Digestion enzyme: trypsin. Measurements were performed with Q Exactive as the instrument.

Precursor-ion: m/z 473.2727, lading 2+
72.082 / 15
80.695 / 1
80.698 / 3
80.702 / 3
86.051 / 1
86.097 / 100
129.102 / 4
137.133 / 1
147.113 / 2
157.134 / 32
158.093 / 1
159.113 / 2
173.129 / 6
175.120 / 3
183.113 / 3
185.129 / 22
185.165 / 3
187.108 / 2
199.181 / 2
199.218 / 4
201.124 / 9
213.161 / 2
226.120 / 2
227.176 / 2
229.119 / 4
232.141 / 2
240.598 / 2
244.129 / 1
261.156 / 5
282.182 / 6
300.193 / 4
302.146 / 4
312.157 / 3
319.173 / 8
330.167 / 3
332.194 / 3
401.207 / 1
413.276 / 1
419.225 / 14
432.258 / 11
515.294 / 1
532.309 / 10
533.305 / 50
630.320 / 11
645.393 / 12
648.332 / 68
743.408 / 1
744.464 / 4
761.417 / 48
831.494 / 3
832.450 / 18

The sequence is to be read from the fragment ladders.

Taking the precursor at m/z 473.2727 with its charge of 2+, we get a neutral mass of 944.531 Da.

y series, read from the C-terminus, starting from water plus a proton (19.018):
y1 175.120: +156.102 = R
y2 232.141: +57.021 = G
y3 319.173: +87.032 = S
y4 432.258: +113.085 = L/I
y5 533.305: +101.047 = T
y6 648.332: +115.027 = D
y7 761.417: +113.085 = L/I
y8 832.450: +71.033 = A
MH+ minus the last y ion: 113.09 = L/I

The spectrum is assigned to LAIDTISGR, calculated mass 944.529 Da. The masses do not tell L from I, so that choice is not read from the ladders.

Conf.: 0.99
Fragment annotation: 86.097 Imm-L/I, 157.134 a2, 158.093 y1-NH3, 175.120 y1, 185.129 b2, 229.119 int(ID), 232.141 y2, 302.146 y3-NH3, 312.157 int(IDT-H2O), 319.173 y3, 330.167 int(IDT), 401.207 int(AIDT), 432.258 y4, 515.294 y5-H2O, 533.305 y5, 630.320 y6-H2O, 648.332 y6, 743.408 y7-H2O, 761.417 y7, 832.450 y8
Looks chimeric with: LSVLISANK (2+, m/z 472.79): 147.113 y1, 201.124 b2, 261.156 y2, 300.193 b3, 332.194 y3, 413.276 b4, 419.225 y4, 532.309 y5, 645.393 y6, 744.464 y7, 831.494 y8